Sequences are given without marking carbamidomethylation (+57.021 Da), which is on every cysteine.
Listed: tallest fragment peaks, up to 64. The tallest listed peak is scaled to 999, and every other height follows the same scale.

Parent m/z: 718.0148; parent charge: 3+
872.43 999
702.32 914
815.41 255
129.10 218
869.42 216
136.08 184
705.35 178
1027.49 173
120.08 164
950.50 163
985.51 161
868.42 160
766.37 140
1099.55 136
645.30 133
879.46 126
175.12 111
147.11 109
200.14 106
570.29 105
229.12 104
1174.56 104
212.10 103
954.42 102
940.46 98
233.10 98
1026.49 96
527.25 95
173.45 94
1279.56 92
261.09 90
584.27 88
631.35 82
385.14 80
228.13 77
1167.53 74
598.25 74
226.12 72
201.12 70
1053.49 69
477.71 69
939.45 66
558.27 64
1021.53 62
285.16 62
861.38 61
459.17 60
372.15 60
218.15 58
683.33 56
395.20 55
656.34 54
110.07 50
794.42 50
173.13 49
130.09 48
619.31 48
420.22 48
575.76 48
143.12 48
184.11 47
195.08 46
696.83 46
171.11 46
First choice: NPTKEPN[Deamidated]GDVNLGIGSYGYR (good, 90%)
Modifications: deamidation on N7 | Calculated monoisotopic mass: 2151.0233 Da | Matched intensity: 56% | Bond coverage: 12 of 19 | Protein: TonB-dependent receptor (SMUL_2852, A0AA86APL6) | Species: Sulfurospirillum multivorans | Neutral mass: 2151.023 Da | Residues the ladder does not order: N1-P2, T3-E5, P6-D9, G18-Y19
Marked peaks: y1 = 175.12 | y3 = 395.20 | y4 = 558.27 | y5 = 645.30 | y6 = 702.32 | y7 = 815.41 | y8 = 872.43 | y9 = 985.51 | y10 = 1099.55 | b2 = 212.10 | b5 = 570.29 | b9 = 954.42 | b9^2+ = 477.71 | b10 = 1053.49 | b10^2+ = 527.25 | b11 = 1167.53 | b11^2+ = 584.27 | b2-NH3 = 195.08 | b11-NH3^2+ = 575.76 | a2 = 184.11 | a3 = 285.16 | int LG-CO = 143.12 | int LG = 171.11 | int NL-CO = 200.14 | int NL = 228.13 | int PN[Deamidated]GD = 385.14 | int PN[Deamidated]GDVN = 598.25 | immonium Y = 136.08

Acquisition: The study covers Sulfurospirillum multivorans and Sulfurospirillum cavolei NBRC 109482. Conditions of this sample: material: cells; extract: crude extract, short SDS gel cleanup. The digestion used trypsin. Which instrument and fragmentation? Orbitrap Fusion and HCD.